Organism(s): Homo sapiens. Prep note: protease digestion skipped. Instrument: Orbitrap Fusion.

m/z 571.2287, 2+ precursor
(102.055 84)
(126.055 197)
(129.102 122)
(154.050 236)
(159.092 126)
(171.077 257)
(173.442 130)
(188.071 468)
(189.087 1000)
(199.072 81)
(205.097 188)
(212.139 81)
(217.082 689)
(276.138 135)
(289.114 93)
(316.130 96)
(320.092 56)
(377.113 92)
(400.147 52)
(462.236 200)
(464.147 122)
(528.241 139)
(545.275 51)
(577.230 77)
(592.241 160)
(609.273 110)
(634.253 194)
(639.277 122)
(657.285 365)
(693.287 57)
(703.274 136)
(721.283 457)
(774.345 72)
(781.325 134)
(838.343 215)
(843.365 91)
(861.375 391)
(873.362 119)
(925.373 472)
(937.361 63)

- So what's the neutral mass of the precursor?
  Neutral mass = 2 × (m/z − 1.00728) = 1140.443 Da.

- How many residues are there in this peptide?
  Residue count: 10.

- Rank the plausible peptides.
  SESGGDM[Oxidation]KEW
Est. probability: 99%

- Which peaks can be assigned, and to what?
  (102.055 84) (imm(E))
(126.055 197) (none)
(129.102 122) (none)
(154.050 236) (none)
(159.092 126) (imm(W))
(171.077 257) (none)
(173.442 130) (none)
(188.071 468) (none)
(189.087 1000) (a_2)
(199.072 81) (b_2-H2O)
(205.097 188) (y_1)
(212.139 81) (none)
(217.082 689) (b_2)
(276.138 135) (internal M[Oxidation]K)
(289.114 93) (none)
(316.130 96) (y_2-H2O)
(320.092 56) (internal GDM[Oxidation])
(377.113 92) (internal GGDM[Oxidation])
(400.147 52) (b_5-H2O)
(462.236 200) (y_3)
(464.147 122) (none)
(528.241 139) (none)
(545.275 51) (y_4-CH4SO)
(577.230 77) (none)
(592.241 160) (y_4-NH3)
(609.273 110) (y_4)
(634.253 194) (none)
(639.277 122) (none)
(657.285 365) (none)
(693.287 57) (none)
(703.274 136) (none)
(721.283 457) (none)
(774.345 72) (y_7-CH4SO)
(781.325 134) (y_6)
(838.343 215) (y_7)
(843.365 91) (none)
(861.375 391) (y_8-CH4SO)
(873.362 119) (b_9-CH4SO)
(925.373 472) (y_8)
(937.361 63) (b_9)

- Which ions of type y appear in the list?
  y1, y3, y4, y6, y7 and y8.

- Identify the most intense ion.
  m/z: 189.087 | Ion: a_2 | Description: the first 2 residues (SE), charge 1+, minus CO

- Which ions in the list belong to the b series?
  b2 and b9.

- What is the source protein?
  DNA ligase 3 (LIG3, P49916), residues 128 to 137.